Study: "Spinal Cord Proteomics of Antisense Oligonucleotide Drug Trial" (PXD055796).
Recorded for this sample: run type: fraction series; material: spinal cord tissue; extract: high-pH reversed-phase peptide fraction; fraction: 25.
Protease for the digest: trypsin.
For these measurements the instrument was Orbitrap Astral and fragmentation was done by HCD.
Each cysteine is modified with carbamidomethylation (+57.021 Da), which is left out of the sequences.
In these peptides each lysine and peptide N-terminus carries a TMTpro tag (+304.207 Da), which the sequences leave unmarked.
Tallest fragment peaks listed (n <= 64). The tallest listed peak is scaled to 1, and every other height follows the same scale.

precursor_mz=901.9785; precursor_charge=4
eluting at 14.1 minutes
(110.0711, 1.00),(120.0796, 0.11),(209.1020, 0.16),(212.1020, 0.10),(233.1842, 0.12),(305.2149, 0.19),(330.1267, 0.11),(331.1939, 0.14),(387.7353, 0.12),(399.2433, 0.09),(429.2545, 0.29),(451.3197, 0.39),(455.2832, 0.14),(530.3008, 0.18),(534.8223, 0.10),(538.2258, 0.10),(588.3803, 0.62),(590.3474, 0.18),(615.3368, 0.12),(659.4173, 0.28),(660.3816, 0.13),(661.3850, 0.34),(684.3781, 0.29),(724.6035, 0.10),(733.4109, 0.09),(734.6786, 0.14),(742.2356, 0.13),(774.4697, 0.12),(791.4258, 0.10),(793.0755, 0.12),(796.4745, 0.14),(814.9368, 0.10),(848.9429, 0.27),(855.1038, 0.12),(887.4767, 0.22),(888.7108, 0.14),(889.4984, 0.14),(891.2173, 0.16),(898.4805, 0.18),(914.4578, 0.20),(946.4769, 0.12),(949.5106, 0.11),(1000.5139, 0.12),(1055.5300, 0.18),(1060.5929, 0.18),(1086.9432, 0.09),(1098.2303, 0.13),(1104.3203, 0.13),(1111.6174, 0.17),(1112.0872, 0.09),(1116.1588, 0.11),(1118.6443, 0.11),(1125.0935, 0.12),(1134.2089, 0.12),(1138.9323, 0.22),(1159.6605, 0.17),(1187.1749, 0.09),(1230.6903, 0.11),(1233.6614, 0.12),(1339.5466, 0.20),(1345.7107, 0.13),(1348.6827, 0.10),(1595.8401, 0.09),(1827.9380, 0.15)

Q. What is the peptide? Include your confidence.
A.
1. VADALTNAVAHVDDMPNALSALSDLHAHK (confidence 0.99)

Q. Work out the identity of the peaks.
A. 110.0711 (imm H); 209.1020 (internal AH); 212.1020 (internal PN); 305.2149 (whole tag); 330.1267 (internal VDD); 451.3197 (y1); 455.2832 (y5++); 588.3803 (y2); 590.3474 (b3); 659.4173 (y3); 661.3850 (b4); 684.3781 (b11++); 774.4697 (b5); 791.4258 (b13++); 796.4745 (y4); 848.9429 (b14++); 889.4984 (y14++); 914.4578 (b15++); 1055.5300 (b18++); 1060.5929 (b8); 1111.6174 (y7); 1112.0872 (b19++); 1159.6605 (b9); 1230.6903 (b10); 1348.6827 (b24++); 1827.9380 (b15)

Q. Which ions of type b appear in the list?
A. b3, b4, b5, b8, b9, b10, b11, b13, b14, b15, b18, b19 and b24.